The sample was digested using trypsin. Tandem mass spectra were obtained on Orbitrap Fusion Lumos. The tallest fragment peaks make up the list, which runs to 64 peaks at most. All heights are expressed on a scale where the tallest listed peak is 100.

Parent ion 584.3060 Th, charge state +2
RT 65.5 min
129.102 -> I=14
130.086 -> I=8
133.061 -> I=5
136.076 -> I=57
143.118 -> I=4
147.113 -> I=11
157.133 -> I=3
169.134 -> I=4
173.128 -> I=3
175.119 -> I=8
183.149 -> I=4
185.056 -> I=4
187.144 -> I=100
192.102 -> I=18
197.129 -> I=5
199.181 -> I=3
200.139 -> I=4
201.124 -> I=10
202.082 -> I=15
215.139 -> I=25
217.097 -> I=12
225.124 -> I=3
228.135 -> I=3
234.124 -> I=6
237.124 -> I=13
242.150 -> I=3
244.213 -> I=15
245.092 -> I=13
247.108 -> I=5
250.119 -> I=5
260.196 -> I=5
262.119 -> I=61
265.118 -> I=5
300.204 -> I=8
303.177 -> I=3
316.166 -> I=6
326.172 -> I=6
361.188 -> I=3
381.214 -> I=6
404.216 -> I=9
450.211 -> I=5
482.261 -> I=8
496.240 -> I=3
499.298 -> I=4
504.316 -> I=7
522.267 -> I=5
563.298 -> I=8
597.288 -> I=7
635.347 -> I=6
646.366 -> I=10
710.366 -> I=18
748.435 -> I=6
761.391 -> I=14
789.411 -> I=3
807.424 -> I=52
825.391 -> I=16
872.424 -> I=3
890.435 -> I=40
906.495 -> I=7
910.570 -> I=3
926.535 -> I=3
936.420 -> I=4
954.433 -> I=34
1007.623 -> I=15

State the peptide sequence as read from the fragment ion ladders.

The precursor's neutral mass is 1166.597 Da, given m/z 584.3060 and charge 2+.

The y ions, taken from the C-terminus, build up from water plus a proton (19.018):
y1 147.113: +128.095 = K
y3 381.214: +234.101 = a mass that would fit A + Y, or F + S, or H + P
y4 482.261: +101.047 = T
y5 597.288: +115.027 = D
y6 710.366: +113.078 = L/I
y7 807.424: +97.058 = P
y8 906.495: +99.071 = V
Subtract the last y ion from the whole peptide (MH+): 261.11 = a mass that would fit F + N

b ions read from the N-terminal end; the starting point is a proton (1.007):
b2 262.119: +261.112 = a mass that would fit F + N
b3 361.188: +99.069 = V

Together the steps give <261.112>VPLDT<234.101>K, with each open stretch written as its mass. Mass does not tell L from I, so L stands for either.

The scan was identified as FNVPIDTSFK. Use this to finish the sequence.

261.112: FN, 261.111 by calculation
234.101: SF, 234.100 by calculation
The peptide's calculated mass is 1166.597 Da.

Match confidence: 0.99
Fragment assignments: 129.102 y1-H2O, 130.086 y1-NH3, 147.113 y1, 234.124 a2, 245.092 b2-NH3, 262.119 b2, 326.172 int. PID, 361.188 b3, 381.214 y3, 404.216 y7^2, 482.261 y4, 597.288 y5, 710.366 y6, 789.411 y7-H2O, 807.424 y7, 906.495 y8
Probable co-eluting peptide: TLEDFLM[Oxidation]QR, charge 2, m/z 584.79; its peaks: 175.119 y1, 215.139 b2, 303.177 y2, 450.211 y3, 563.298 y4, 825.391 y6, 954.433 y7